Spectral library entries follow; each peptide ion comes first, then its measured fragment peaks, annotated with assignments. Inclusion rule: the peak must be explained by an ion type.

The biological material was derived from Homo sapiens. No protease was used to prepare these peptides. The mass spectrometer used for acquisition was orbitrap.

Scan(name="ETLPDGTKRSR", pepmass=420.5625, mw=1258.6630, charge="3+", mz_values=[916.497,704.417,819.443,1029.583,213.087,802.417,1130.629,450.241,175.120,102.055,344.201,343.708,231.098,401.226], intensity_values=[100,31,14,12,5,3,3,3,2,2,2,1,1,1], ann=["y(8)","y(6)","y(7)","y(9)","b(2)-H2O","y(7)-NH3","y(10)","y(8)-NH3 2+","y(1)","a(1)","y(6)-NH3 2+","y(6)-H2O 2+","b(2)","y(3)-NH3"])
Confidence: 0.99

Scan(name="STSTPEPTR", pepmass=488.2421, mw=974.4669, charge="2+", mz_values=[599.316,787.392,189.087,161.092,373.221,171.077,175.120,258.109,700.365,359.156,70.066,682.352,502.261,227.103,74.061,385.194,350.686,112.087,102.056,356.195,582.295,84.045,199.108,769.385], intensity_values=[100,34,27,22,19,13,12,10,10,8,7,6,5,4,4,2,2,2,2,2,1,1,1,1], ann=["y(5)","y(7)","b(2)","a(2)","y(3)","b(2)-H2O","y(1)","b(3)-H2O","y(6)","b(4)-H2O","immonium P","y(6)-H2O","y(4)","internal-PE","immonium T","y(7)-H2O 2+","y(6) 2+","immonium R-NH3","immonium E","y(3)-NH3","y(5)-NH3","immonium E-H2O","internal-TP","y(7)-H2O"])
Confidence: 0.99

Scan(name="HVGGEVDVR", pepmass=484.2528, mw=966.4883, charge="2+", mz_values=[731.368,274.188,209.140,110.072,237.135,830.434,175.119,694.315], intensity_values=[100,74,57,46,43,38,36,33], ann=["y(7)","y(2)","a(2)","immonium H","b(2)","y(8)","y(1)","b(7)"])
Confidence: 0.95